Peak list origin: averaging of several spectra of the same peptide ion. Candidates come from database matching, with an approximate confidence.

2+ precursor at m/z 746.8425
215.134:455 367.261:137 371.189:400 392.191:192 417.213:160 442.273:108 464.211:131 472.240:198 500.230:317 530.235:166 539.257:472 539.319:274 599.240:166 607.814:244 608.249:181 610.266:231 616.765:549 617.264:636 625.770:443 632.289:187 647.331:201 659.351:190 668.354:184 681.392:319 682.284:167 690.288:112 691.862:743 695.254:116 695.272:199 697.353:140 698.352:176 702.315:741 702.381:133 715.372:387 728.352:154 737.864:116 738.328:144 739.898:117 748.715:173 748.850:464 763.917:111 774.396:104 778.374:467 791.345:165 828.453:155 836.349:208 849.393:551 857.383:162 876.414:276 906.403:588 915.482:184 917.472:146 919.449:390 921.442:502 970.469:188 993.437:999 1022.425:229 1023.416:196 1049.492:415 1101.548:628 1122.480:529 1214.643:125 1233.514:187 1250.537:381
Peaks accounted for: y8 at 993.44; y5 at 702.32; y10-17^2 at 617.26; y7 at 906.40; y6 at 849.39; y10-18^2 at 616.77; y9 at 1122.48; y4 at 539.26; a2 at 215.13; y10^2 at 625.77; b3 at 371.19; y10 at 1250.54; b4 at 500.23; a4 at 472.24; y3 at 392.19; y10-17 at 1233.51; b7 at 791.35; parent-17^2 at 738.33; y11^2 at 690.29
Suggested sequence: LEQESGFYFNMK - 99%
Modifications: none
Explained intensity: 44%
Cleavages seen: 9 of 11
Order not fixed by the main ion series: N10-K12

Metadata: Taxonomy: Zea mays. The method of fragmentation was CID.